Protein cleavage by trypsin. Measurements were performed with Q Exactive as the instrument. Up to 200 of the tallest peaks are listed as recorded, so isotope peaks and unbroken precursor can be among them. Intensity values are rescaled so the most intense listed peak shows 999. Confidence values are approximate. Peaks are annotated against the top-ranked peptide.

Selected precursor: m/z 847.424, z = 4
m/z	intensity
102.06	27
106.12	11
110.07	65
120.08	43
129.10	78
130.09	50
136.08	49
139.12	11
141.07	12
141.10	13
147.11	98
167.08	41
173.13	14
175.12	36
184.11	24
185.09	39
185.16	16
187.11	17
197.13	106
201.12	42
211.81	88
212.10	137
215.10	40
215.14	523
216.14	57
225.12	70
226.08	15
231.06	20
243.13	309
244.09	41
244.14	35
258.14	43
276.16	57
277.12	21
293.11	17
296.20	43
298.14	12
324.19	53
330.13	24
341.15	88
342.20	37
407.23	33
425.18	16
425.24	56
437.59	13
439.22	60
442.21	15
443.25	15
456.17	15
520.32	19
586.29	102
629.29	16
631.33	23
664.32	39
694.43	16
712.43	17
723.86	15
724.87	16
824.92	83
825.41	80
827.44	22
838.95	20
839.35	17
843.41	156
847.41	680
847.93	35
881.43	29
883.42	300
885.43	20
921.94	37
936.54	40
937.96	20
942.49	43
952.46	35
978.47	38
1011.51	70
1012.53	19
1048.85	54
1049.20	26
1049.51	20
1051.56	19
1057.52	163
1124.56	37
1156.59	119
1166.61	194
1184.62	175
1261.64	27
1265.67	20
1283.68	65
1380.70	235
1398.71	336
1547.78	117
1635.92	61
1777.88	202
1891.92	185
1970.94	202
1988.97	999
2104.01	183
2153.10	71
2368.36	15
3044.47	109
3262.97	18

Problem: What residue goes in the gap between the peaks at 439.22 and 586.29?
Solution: Gap: 147.07 | Match: phenylalanine (F) | Residue mass: 147.07

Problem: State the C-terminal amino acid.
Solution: Lysine, K.

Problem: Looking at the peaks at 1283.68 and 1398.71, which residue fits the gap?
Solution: They sit 115.03 apart, and that matches aspartate (D) (residue mass 115.03).

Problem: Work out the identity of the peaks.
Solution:
y1	147.11
y2	276.16
y3	439.22
y4	586.29
y7	883.42
y7^2+	442.21
y8	1011.51
y10	1261.64
y10^2+	631.33
y12^2+	723.86
y13	1547.78
y14^2+	824.92
y15	1777.88
y16	1891.92
y17	1988.97
y18	2104.01
y27^3+	1048.85
b2	243.13
b3	342.20
b4	443.25
b6	712.43
b10	1184.62
b11	1283.68
b12	1398.71
y1-H2O	129.10
y1-NH3	130.09
y2-H2O	258.14
y16-NH3^2+	937.96
y17-H2O	1970.94
b2-H2O	225.12
b3-H2O	324.19
b4-H2O	425.24
b6-H2O	694.43
b8-H2O	936.54
b10-H2O	1166.61
b11-H2O	1265.67
b12-H2O	1380.70
a1	102.06
a2	215.14
int(VT-CO)	173.13
int(PN-CO)	184.11
int(DV-CO)	187.11
int(VT)	201.12
int(PN)	212.10
int(DV)	215.10
int(NE-H2O)	226.08
int(DD)	231.06
int(NE)	244.09
int(YE)	293.11
int(PAE)	298.14
int(DDV)	330.13
int(PNE)	341.15
int(DPNE)	456.17
imm. H	110.07
imm. F	120.08
imm. Y	136.08
a2 isotope	216.14
b2 isotope	244.14

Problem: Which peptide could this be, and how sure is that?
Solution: ELVTLRLEDDVDPNETTGQHLKPAEFYEK, probability 0.99

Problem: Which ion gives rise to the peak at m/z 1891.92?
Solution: It is y16 at m/z 1891.92: the last 16 residues (NETTGQHLKPAEFYEK), charge 1+.